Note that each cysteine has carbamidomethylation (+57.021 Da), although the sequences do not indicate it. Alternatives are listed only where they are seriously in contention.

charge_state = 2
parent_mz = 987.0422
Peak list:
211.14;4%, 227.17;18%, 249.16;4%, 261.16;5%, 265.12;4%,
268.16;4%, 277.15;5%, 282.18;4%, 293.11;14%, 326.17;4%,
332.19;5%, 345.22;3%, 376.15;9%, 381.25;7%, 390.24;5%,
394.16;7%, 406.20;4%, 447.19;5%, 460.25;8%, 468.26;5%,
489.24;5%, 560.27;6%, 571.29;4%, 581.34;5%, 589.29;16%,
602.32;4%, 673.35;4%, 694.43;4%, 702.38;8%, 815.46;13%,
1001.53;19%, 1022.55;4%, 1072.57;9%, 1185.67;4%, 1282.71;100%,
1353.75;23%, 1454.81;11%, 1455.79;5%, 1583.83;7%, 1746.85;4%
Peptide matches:
1) LLYETAPLAWLIEQAGGK: 99%
PTMs: none
Formula: C93H145N21O26
Theoretical neutral mass: 1972.0670 Da
Matched intensity: 88%
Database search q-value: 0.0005
Protein: Fructose-1,6-bisphosphatase class 1 (fbp, B1XNG1)
Protein positions: 285-302
Labelled peaks:
ion	m/z
PL internal	211.14
b2+	227.17
LY-CO internal	249.16
y3+	261.16
YE-CO internal	265.12
LY internal	277.15
APL internal	282.18
YE internal	293.11
y4+	332.19
YET-H2O internal	376.15
b3+	390.24
YET internal	394.16
LYE internal	406.20
y5+	460.25
PLAW internal	468.26
y6-H2O+	571.29
PLAWL internal	581.34
y6+	589.29
b5-H2O+	602.32
b6-H2O+	673.35
PLAWLI internal	694.43
y7+	702.38
y8+	815.46
y9+	1001.53
y10+	1072.57
y11+	1185.67
y12+	1282.71
y13+	1353.75
y14+	1454.81
y15+	1583.83

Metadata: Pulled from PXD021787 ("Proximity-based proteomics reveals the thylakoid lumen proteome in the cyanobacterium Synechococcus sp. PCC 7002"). Species listed for the study: Synechococcus sp. and Picosynechococcus sp. PCC 7002. Experimental condition: strain: PCC 7002; material: cells; medium: A+ medium, 37 °C, continuous light; treatment: biotin-phenol 2.5 mM 30 min then H2O2 10 mM 1 min (APEX2 labelling); extract: streptavidin enrichment of biotinylated proteins, on-bead trypsin digest. Digestion: trypsin. The experiment used Q Exactive HF-X as its mass spectrometer. Peaks come from MaxQuant's processed lists, in which most multiply charged fragments are given as 1+.